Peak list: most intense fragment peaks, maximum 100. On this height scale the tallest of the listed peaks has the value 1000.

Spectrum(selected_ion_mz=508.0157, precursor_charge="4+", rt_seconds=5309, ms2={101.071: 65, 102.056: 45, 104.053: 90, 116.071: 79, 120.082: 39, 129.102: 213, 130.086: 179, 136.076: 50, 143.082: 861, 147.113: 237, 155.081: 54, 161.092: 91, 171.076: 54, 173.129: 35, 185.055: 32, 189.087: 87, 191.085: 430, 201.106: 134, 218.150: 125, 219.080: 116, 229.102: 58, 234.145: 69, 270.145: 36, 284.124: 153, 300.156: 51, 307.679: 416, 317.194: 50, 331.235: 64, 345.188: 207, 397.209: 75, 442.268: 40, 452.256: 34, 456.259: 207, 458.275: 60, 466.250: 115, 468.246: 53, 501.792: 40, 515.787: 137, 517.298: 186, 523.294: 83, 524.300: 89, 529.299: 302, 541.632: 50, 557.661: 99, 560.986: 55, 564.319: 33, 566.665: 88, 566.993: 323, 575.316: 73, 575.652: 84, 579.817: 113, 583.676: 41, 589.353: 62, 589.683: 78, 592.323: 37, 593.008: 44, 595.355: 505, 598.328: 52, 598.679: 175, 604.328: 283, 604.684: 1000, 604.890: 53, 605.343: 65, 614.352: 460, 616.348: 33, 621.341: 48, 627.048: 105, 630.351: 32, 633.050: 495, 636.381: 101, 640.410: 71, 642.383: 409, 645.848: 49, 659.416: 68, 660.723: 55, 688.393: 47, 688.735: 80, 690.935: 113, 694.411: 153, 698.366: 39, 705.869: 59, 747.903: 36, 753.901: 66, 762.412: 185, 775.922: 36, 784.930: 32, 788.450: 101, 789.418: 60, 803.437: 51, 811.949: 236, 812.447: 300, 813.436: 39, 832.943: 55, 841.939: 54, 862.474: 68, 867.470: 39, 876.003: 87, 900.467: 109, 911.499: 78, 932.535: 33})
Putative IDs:
1. SMSTVIRMPDGGFRLFSK, fairly confident, 90%
PTMs: none; Formula: C89H145N25O25S2; Intensity explained: 24%; From protein: Calcium-transporting ATPase (Atp2b3, Q0VF55); Position in protein: 582-599; Taxon: Mus musculus; Residues whose order the peaks leave open: S1-M2, R7-D10, G11-F16
Annotated peaks: [(191.085, "a2"), (812.447, "y14²⁺ M+1"), (604.328, "y16³⁺"), (147.113, "y1"), (811.949, "y14²⁺"), (129.102, "y1-H2O"), (456.259, "y8²⁺"), (762.412, "y13²⁺"), (130.086, "y1-NH3"), (219.080, "b2"), (104.053, "Imm-M"), (575.652, "y15³⁺ M+1"), (575.316, "y15³⁺"), (234.145, "y2"), (862.474, "y15²⁺"), (753.901, "y13-NH3²⁺"), (705.869, "y12²⁺"), (803.437, "y14-NH3²⁺"), (541.632, "y14³⁺"), (317.194, "y5-NH3²⁺"), (120.082, "Imm-F")]

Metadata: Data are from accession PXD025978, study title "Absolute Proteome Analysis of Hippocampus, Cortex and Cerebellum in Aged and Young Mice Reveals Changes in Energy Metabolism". The biological source of the sample is Mus musculus. The sample: strain: C57BL/10J; extract: SDS lysate, MED FASP LysC and trypsin digest. Proteolysis was carried out with trypsin. Precursors were fragmented using HCD; instrument: Q Exactive HF.